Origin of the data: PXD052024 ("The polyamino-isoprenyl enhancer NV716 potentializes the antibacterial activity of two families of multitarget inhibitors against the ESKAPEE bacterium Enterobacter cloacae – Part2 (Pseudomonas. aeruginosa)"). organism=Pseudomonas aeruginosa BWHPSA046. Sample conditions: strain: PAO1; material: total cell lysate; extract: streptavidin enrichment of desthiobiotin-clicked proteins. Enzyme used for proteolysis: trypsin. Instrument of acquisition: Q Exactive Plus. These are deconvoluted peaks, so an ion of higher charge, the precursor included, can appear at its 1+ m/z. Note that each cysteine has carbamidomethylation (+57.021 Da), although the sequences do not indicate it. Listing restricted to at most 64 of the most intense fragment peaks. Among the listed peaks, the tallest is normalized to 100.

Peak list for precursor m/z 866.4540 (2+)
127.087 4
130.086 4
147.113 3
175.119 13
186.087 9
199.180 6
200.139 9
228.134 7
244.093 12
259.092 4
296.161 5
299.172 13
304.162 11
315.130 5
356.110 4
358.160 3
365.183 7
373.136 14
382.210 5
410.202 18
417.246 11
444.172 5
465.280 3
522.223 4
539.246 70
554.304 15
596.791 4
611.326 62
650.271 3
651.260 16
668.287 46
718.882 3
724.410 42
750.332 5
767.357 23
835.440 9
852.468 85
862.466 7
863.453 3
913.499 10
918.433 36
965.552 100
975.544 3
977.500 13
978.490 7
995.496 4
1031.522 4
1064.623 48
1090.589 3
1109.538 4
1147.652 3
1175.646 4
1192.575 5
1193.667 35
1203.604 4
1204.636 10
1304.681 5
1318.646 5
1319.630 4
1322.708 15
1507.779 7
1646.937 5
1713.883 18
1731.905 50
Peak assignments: [(175.119, "y1"), (304.162, "y2"), (417.246, "y3"), (554.304, "y4"), (611.326, "y5"), (724.410, "y6"), (852.468, "y7"), (965.552, "y8"), (1064.623, "y9"), (1193.667, "y10"), (1322.708, "y11"), (718.882, "y12(2+)"), (1507.779, "y13"), (296.161, "b3"), (410.202, "b4"), (539.246, "b5"), (668.287, "b6"), (767.357, "b7"), (835.440, "y7-17"), (1175.646, "y10-18"), (522.223, "b5-17"), (650.271, "b6-18"), (651.260, "b6-17"), (750.332, "b7-17"), (382.210, "a4"), (1731.905, "parent"), (186.087, "internal AN"), (244.093, "internal NE"), (259.092, "internal EE"), (299.172, "internal LAN"), (315.130, "internal ANE"), (358.160, "internal EEV"), (373.136, "internal NEE"), (444.172, "internal ANEE")]
Peptide call: [Gln->pyro-Glu]-QLANEEVIQLGHIER (0.99)
Monoisotopic mass: 1730.8951 Da
Share of listed intensity explained: 79%
Bonds covered: 13 of 14
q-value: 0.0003
Precursor neutral mass: 1730.893 Da